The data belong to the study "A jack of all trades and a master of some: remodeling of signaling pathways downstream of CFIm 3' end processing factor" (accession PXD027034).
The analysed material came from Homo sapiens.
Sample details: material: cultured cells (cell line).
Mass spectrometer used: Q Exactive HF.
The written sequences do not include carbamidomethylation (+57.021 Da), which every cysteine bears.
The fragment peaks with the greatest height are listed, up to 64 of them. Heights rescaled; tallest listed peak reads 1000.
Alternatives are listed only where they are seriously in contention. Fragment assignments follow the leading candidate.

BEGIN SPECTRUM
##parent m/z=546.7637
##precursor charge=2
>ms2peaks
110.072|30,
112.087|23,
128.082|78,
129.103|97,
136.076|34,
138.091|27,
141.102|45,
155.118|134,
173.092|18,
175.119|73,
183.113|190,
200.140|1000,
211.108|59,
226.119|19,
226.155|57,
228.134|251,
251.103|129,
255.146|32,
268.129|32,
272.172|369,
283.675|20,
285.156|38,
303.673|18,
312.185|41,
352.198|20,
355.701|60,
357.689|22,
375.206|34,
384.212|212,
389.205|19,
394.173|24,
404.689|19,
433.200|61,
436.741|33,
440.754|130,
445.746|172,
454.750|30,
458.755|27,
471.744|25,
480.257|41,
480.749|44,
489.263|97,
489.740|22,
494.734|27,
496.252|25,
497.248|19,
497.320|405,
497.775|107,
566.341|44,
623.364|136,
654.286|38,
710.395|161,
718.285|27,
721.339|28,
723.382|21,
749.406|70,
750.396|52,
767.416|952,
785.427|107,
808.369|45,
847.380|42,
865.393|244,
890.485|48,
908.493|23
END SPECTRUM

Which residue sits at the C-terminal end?
Arginine, R.

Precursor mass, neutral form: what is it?
1091.513 Da [(m/z − 1.00728) × 2].

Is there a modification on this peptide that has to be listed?
Yes. The peptide carries the following: phosphorylation on S3.

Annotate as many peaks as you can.
175.119 y1; 272.172 y2; 865.393 y7; 433.200 y7 2+; 228.134 b2; 255.146 y2-NH3; 767.416 y7-H3PO4; 847.380 y7-H2O; 384.212 y7-H3PO4 2+; 211.108 b2-NH3; 723.382 b7-H3PO4; 200.140 a2; 497.775 parent-H3PO4 2+; 112.087 Imm-R-NH3

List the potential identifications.
VQS[Phospho]LAQNPR
Chance of being right: 85%
Other possibilities: none close

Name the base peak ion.
Identity of m/z 200.140: a2 - the first 2 residues (VQ), charge 1+, minus CO.

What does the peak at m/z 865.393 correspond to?
m/z 865.393 is due to y7, that is, the last 7 residues (SLAQNPR), charge 1+.

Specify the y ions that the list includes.
y1, y2 and y7.